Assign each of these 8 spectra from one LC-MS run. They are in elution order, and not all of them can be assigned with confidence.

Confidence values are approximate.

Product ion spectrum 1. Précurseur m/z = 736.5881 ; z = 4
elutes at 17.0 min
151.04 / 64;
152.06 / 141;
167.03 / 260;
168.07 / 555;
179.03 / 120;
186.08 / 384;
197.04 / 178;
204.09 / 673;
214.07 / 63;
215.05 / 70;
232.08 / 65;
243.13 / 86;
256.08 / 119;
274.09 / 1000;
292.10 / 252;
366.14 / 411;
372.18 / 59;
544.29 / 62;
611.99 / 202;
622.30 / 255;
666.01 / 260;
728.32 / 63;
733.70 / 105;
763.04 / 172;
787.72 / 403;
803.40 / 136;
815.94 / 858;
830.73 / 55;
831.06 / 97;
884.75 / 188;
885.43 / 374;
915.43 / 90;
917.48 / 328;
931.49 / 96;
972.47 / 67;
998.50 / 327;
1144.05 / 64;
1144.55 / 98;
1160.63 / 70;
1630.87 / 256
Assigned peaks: -
Rank 1: none found
Precursor neutral mass: 2942.323 Da

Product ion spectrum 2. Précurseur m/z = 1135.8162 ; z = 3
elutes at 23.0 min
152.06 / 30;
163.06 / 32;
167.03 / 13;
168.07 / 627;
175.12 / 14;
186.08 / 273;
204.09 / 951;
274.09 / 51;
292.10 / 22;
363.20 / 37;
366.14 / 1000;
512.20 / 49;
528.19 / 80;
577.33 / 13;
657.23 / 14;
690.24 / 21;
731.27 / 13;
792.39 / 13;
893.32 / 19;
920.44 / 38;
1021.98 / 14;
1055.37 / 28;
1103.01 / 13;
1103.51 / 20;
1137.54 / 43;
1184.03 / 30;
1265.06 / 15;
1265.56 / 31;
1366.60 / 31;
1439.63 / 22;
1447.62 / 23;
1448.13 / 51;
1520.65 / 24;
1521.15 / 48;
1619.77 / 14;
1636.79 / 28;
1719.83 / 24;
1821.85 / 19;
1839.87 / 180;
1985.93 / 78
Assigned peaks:
175.12: y1 +R
363.20: y3 +ST
577.33: y5 +TL
168.07: HexNAc-2H2O oxonium
186.08: HexNAc-H2O oxonium
204.09: HexNAc oxonium
366.14: HexHexNAc oxonium
512.20: HexHexNAcFuc oxonium
528.19: Hex2HexNAc oxonium
920.44: Y1²⁺
1021.98: Y2²⁺
1103.01: Y3²⁺
1184.03: Y4²⁺
1265.06: Y5²⁺
1636.79: Y0
1839.87: Y1
1985.93: Y1+Fuc
1103.51: Y3²⁺ isotope
1265.56: Y5²⁺ isotope
Rank 1: EVQC[Carbamidomethyl]LSTNQTLSTR carrying about 1769 Da of N-glycan of unsettled composition
Match confidence: 0.90
Precursor neutral mass: 3404.427 Da

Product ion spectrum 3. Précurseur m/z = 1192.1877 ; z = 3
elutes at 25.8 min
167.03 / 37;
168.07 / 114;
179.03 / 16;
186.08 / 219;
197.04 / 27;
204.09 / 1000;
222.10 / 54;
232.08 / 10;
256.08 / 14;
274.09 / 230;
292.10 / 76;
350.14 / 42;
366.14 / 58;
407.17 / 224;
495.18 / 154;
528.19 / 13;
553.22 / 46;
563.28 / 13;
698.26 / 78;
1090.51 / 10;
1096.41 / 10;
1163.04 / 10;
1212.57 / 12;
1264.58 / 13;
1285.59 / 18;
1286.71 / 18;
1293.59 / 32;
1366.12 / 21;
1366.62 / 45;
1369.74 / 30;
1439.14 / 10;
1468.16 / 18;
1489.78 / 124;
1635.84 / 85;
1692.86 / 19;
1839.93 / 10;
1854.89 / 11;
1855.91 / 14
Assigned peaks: -
Rank 1: no peptide assigned
Precursor neutral mass: 3573.541 Da

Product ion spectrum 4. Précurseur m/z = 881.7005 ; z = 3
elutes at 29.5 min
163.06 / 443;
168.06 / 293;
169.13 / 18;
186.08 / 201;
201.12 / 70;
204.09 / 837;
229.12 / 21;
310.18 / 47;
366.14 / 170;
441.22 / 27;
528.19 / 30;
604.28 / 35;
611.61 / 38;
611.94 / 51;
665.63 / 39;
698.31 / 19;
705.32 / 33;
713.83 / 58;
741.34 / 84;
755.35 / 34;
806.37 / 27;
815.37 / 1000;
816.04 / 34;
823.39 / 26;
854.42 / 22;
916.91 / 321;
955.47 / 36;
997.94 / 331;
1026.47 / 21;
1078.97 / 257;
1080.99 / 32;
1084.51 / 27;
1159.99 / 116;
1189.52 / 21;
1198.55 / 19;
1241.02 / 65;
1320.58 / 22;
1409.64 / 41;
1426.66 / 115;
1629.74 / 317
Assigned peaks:
310.18: y2 +YK
441.22: y3 +M
604.28: y4 +Y
741.34: y5 +H
854.42: y6 +I
955.47: y7 +T
1084.51: y8 +E
1198.55: y9 +N
229.12: b2 +DL
823.39: b7
806.37: b7-NH3
201.12: a2
168.06: HexNAc-2H2O oxonium
186.08: HexNAc-H2O oxonium
204.09: HexNAc oxonium
366.14: HexHexNAc oxonium
528.19: Hex2HexNAc oxonium
611.61: Y2³⁺
665.63: Y3³⁺
713.83: Y0²⁺
815.37: Y1²⁺
916.91: Y2²⁺
997.94: Y3²⁺
1078.97: Y4²⁺
1159.99: Y5²⁺
1426.66: Y0
1629.74: Y1
611.94: Y2³⁺ isotope
Rank 1: DLN[Glycan:HexNAc2Hex5]ETIHYMYK
Match confidence: 0.90
Formula: C110H171N17O55S | Precursor error: -1.2 ppm | Explained intensity: 85% | Bonds covered: 8 of 10 | Precursor neutral mass: 2642.080 Da | Residues the ladder does not order: D1-L2, Y10-K11

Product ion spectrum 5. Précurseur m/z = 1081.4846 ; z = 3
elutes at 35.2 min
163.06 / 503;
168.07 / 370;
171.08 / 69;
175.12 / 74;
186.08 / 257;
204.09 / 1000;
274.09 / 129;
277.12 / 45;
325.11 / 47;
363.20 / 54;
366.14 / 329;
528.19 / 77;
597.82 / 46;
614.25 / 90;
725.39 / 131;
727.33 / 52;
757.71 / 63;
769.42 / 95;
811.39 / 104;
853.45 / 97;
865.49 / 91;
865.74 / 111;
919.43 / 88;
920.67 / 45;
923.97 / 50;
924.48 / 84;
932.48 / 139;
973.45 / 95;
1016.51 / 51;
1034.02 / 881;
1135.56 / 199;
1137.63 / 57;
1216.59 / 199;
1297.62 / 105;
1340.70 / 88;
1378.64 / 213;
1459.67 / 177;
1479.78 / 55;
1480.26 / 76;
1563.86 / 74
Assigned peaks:
175.12: y1 +R
277.12: b2 +FE
614.25: b5 +AEH
727.33: b6 +I
168.07: HexNAc-2H2O oxonium
186.08: HexNAc-H2O oxonium
204.09: HexNAc oxonium
366.14: HexHexNAc oxonium
528.19: Hex2HexNAc oxonium
811.39: Y3³⁺
919.43: Y5³⁺
932.48: Y0²⁺
1034.02: Y1²⁺
1135.56: Y2²⁺
1216.59: Y3²⁺
1297.62: Y4²⁺
1378.64: Y5²⁺
Rank 1: FEAEHISNYTALLLSR with an N-glycan of about 1378 Da, composition not settled
Match confidence: 0.90
Precursor neutral mass: 3241.432 Da

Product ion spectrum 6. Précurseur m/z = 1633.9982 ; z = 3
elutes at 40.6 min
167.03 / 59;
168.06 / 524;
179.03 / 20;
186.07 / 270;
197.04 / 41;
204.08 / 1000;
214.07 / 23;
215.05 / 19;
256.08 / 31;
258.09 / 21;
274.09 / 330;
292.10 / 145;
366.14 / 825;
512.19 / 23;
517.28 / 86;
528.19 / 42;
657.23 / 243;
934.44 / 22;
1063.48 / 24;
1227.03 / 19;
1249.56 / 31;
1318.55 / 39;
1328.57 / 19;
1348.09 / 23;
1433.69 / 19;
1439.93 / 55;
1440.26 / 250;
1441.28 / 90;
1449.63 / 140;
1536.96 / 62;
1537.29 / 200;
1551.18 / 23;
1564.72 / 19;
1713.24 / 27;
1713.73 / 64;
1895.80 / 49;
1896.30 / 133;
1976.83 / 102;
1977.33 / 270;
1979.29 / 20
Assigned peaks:
517.28: y4
934.44: y7 +EC[Carbamidomethyl]K
1063.48: y8 +E
1249.56: y9 +W
1433.69: y11 +AL
1564.72: y12 +M
1227.03: y20²⁺
168.06: HexNAc-2H2O oxonium
186.07: HexNAc-H2O oxonium
204.08: HexNAc oxonium
274.09: NeuAc-H2O oxonium
292.10: NeuAc oxonium
366.14: HexHexNAc oxonium
528.19: Hex2HexNAc oxonium
657.23: HexHexNAcNeuAc oxonium
1348.09: Y0²⁺
1449.63: Y1²⁺
1551.18: Y2²⁺
258.09: int PC[Carbamidomethyl]
Rank 1: ELPGVC[Carbamidomethyl]NETMMALWEEC[Carbamidomethyl]KPC[Carbamidomethyl]LK carrying about 2205 Da of N-glycan of unsettled composition
Match confidence: 0.90
Precursor neutral mass: 4898.973 Da

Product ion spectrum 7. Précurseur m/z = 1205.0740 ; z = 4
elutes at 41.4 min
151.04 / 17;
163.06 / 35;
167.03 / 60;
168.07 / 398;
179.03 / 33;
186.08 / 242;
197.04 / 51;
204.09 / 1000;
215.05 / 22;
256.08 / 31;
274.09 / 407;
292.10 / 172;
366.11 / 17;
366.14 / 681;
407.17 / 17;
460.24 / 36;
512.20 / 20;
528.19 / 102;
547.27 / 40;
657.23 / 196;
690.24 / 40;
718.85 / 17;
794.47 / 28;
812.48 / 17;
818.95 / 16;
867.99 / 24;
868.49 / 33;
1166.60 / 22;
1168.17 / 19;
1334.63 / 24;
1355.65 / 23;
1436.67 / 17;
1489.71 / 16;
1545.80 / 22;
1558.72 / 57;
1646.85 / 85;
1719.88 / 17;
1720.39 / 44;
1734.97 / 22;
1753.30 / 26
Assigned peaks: -
Rank 1: none found
Precursor neutral mass: 4816.267 Da

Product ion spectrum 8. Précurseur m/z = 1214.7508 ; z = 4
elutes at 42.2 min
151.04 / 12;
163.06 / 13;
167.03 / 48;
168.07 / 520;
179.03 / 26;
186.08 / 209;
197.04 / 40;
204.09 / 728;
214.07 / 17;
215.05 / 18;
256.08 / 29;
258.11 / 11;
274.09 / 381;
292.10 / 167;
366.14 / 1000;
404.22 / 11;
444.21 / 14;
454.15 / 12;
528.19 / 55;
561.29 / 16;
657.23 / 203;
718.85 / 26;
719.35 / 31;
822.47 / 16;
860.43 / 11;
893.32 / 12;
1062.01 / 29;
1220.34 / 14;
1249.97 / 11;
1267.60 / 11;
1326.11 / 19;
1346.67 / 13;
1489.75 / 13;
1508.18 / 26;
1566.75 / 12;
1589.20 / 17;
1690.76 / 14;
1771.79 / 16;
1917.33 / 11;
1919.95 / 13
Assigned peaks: -
Rank 1: none found
Precursor neutral mass: 4854.974 Da

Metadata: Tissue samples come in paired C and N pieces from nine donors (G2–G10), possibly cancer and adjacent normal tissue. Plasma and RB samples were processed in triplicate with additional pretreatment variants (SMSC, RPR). Enzyme: trypsin. Fragmentation used: HCD.